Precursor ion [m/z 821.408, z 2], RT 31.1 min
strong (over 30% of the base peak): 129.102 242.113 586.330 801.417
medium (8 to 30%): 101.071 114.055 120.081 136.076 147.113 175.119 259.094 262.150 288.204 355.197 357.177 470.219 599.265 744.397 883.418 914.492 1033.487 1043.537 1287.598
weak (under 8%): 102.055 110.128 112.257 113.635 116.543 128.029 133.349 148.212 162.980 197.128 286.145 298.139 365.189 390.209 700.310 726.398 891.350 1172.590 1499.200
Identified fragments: 175.119 = y1, 262.150 = y2, 390.209 = y3, 586.330 = y5, 744.397 = y7, 801.417 = y8, 914.492 = y9, 1043.537 = y10, 1172.590 = y11, 1287.598 = y12, 114.055 = b1, 242.113 = b2, 355.197 = b3, 470.219 = b4, 599.265 = b5, 726.398 = y7-H2O, 197.128 = PV internal, 259.094 = EE internal, 357.177 = QLD internal, 101.071 = immonium Q, 102.055 = immonium E
Rank 1: (+42.01)-AQLDEELGGTPVQSR
Confidence in the match: almost certain, 99%
Runners-up: none in contention
Chemical formula: C68H112N20O27
Intensity explained: 72%
Cleavages seen: 12 of 14
Protein: Gelsolin (GSN, P06396)
Location: 511-525
Protein's organism: Homo sapiens
Precursor neutral mass: 1640.801 Da

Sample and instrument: organism=Homo sapiens. Conditions of this sample: run type: fraction series; material: post-mortem brain tissue; clinical group: dementia; fraction: ERLIC fraction 15. The fragments were produced by HCD.